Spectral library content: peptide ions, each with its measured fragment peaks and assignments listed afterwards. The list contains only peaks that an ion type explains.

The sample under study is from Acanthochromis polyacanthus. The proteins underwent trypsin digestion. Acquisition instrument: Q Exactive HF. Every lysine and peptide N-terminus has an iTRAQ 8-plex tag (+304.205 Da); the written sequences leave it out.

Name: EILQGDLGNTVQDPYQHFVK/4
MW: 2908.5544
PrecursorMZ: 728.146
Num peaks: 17
101.071 20 imm Q
102.055 8 imm E
110.072 52 imm H
136.076 27 imm Y
305.210 42 tag ion
434.254 50 b1
451.316 100 y1
547.337 68 b2
550.386 21 y2
611.847 11 y7^2
660.422 33 b3
697.455 13 y3
788.480 13 b4
834.515 18 y4
960.531 38 b6
1073.615 9 b7
1222.676 15 y7
Certainty: firm